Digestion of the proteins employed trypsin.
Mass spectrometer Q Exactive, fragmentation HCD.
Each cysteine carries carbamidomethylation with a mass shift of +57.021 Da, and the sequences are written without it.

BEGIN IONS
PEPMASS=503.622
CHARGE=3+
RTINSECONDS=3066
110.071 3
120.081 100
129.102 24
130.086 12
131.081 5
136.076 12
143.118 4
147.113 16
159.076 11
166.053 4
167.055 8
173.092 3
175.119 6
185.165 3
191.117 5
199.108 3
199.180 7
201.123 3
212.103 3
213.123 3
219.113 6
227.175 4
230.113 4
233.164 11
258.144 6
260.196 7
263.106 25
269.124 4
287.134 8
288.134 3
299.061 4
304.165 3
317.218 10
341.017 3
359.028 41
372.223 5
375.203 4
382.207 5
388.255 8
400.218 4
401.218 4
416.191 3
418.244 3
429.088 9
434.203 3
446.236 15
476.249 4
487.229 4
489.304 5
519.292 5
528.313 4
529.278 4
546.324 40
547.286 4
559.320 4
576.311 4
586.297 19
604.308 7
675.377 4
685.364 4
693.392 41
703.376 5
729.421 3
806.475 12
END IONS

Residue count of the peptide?
Length: 16 residues.

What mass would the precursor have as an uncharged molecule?
Neutral mass: 1507.844 Da; formula: (m/z − 1.00728) × 3.

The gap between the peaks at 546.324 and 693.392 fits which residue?
The residue matching the gap of 147.068 is phenylalanine (F), residue mass 147.068.

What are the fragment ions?
147.113 → y1 +K
260.196 → y2 +I
317.218 → y3 +G
388.255 → y4 +A
489.304 → y5 +T
546.324 → y6 +G
693.392 → y7 +F
806.475 → y8 +L
159.076 → b2 +TG
258.144 → b3 +V
476.249 → b5 +FA
547.286 → b6 +A
604.308 → b7 +G
703.376 → b8 +V
129.102 → y1-H2O
130.086 → y1-NH3
528.313 → y6-H2O
675.377 → y7-H2O
529.278 → b6-H2O
586.297 → b7-H2O
685.364 → b8-H2O
131.081 → a2
519.292 → a6
576.311 → a7
173.092 → TA internal
191.117 → FA-CO internal
212.103 → GTA-H2O internal
219.113 → FA internal
230.113 → GTA internal
287.134 → GTAG internal
304.165 → GVF internal
375.203 → GVFA internal
120.081 → imm. F

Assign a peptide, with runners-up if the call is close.
TGVFAAGVLFGTAGIK
Confidence in the match: 0.99
Runners-up: nothing close

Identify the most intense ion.
The peak at m/z 120.081 is assigned to imm. F, which represents the immonium ion of phenylalanine.

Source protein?
DUF1490 domain-containing protein (RIL182_02337, C7GCS8), residues 13 to 28.

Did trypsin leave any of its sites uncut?
Zero missed sites.

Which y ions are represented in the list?
y1, y2, y3, y4, y5, y6, y7 and y8.